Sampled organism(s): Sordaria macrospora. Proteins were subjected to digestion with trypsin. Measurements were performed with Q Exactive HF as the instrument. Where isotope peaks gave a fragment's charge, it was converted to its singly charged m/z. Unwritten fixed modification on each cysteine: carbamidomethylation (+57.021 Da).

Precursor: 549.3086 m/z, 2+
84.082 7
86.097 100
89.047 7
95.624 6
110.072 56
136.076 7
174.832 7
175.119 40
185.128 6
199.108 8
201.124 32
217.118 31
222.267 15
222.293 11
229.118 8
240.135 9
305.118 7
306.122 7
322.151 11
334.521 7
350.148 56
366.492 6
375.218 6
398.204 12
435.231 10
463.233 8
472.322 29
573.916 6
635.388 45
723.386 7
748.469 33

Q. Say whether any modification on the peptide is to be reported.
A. Yes (cyclisation to pyroglutamate on the N-terminus).

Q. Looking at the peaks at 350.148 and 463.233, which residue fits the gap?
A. The spacing of 113.085 matches leucine or isoleucine (L/I), whose residue mass is 113.084.

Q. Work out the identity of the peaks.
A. {"y1+": 175.119, "y4+": 472.322, "y5+": 635.388, "y6+": 748.469, "b3+": 350.148, "b4+": 463.233, "a3+": 322.151, "AL internal": 185.128, "immonium L/I": 86.097, "immonium H": 110.072, "immonium Y": 136.076}

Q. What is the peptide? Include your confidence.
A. [Gln->pyro-Glu]-QTHLYALLR, confident

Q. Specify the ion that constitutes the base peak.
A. That's immonium L/I at m/z 86.097, in other words the immonium ion of leucine or isoleucine.

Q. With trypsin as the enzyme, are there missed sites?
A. Zero missed sites.